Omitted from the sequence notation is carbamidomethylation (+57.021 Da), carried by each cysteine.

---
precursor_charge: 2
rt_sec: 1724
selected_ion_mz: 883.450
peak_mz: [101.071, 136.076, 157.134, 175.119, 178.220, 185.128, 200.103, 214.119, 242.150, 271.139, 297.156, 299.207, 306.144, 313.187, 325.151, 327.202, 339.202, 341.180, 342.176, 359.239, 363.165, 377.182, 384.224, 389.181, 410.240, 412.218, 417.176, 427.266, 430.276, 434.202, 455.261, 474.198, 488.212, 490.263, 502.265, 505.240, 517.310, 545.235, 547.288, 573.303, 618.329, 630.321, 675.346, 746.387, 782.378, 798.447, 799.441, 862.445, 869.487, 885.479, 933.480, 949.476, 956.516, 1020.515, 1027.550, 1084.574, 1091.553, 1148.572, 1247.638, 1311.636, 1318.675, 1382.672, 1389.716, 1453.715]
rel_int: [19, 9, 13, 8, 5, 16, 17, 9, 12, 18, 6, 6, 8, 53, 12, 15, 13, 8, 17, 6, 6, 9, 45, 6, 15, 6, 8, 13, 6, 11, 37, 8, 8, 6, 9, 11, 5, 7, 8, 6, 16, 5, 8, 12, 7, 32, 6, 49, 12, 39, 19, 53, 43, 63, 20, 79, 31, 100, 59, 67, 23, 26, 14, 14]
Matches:
1. LQAAYGASAPSMTSAALR | 80%
2. LQAAYGAASPSMTSAALR | 10%
3. LQAAYAGSAPSMTSAALR | 10%
The peaks leave doubt about the order of one residue pair.
Observed mass: 1764.885 Da
Ion assignments for the leading candidate:
101.07 Q immonium
136.08 Y immonium
175.12 y1
242.15 b2
271.14 internal QAA
306.14 internal AAY
313.19 b3
359.24 y3
363.17 internal AAYG
384.22 b4
417.18 internal PSMT
430.28 y4
434.20 internal QAAY
517.31 y5
547.29 b5
675.35 b7
933.48 y9
1091.55 y11
1382.67 y14
1453.72 y15

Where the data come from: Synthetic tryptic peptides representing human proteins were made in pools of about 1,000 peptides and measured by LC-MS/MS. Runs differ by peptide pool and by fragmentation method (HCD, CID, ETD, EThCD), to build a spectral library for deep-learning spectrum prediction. Sample details: run type: standard; material: synthetic tryptic peptide pool. The peptide ions were fragmented by HCD; the mass spectrometer was Orbitrap Fusion ETD. Origin: chemical peptide synthesis.